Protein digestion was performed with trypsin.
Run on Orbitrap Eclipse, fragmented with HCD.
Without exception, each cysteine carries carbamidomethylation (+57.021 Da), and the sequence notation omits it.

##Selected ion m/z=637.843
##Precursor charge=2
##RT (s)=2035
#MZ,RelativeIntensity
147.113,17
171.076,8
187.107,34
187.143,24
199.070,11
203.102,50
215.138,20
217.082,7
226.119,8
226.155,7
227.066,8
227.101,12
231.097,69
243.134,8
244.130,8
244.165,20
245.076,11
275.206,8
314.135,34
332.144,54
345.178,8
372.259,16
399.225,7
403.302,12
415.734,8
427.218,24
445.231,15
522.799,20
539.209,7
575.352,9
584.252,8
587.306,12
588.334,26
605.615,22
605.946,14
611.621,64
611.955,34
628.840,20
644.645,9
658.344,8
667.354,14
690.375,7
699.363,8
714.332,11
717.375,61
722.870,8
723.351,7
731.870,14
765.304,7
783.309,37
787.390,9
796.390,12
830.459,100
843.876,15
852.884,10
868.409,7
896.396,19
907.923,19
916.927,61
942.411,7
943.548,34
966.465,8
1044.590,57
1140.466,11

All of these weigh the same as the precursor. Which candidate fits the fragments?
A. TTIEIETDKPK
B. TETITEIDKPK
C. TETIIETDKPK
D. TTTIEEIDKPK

Final answer: C, TETIIETDKPK.

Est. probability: 0.99
Ion assignments: 147.113 [y1], 187.143 [int. TI-28], 199.070 [int. TD-18], 203.102 [a2], 215.138 [int. TI], 217.082 [int. TD], 226.155 [y2-18], 231.097 [b2], 243.134 [int. IE], 244.130 [int. DK], 244.165 [y2], 314.135 [b3-18], 332.144 [b3], 345.178 [int. TDK], 372.259 [y3], 415.734 [y7^2+], 427.218 [b4-18], 445.231 [b4], 522.799 [y9^2+], 588.334 [y5], 628.840 [precursor-18^2+], 699.363 [y6-18], 717.375 [y6], 830.459 [y7], 943.548 [y8], 1044.590 [y9]